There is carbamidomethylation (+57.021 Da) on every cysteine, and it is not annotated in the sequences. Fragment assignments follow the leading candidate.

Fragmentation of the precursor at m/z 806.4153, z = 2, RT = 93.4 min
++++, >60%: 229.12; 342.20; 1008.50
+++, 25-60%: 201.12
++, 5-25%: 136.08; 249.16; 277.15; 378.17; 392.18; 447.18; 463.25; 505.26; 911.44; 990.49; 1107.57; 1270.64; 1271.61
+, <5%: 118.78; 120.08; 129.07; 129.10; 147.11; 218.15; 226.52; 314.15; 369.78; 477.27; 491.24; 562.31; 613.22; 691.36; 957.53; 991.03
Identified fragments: 129.10 [y1-H2O], 136.08 [Y immonium], 147.11 [y1], 201.12 [a2], 218.15 [y2], 229.12 [b2], 249.16 [internal-IY-CO], 277.15 [internal-IY], 342.20 [b3], 392.18 [internal-YEV], 447.18 [internal-PGYE], 463.25 [y5], 477.27 [a4], 505.26 [b4], 562.31 [y6], 691.36 [y7], 911.44 [y9], 990.49 [y10-H2O], 1008.50 [y10], 1107.57 [y11], 1270.64 [y12]
Best hit: DIIYVPGYEVSGTAK (near certain)
Chemical formula: C74H114N16O24 | Theoretical neutral mass: 1610.8192 Da | Error: -1.9 ppm | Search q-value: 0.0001

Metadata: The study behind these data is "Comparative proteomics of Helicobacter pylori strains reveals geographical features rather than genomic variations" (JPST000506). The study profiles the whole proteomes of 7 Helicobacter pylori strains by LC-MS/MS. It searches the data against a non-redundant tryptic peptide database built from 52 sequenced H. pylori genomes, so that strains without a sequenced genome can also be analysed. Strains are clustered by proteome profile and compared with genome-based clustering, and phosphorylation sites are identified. Sample conditions: organism: Helicobacter pylori. Digest: trypsin.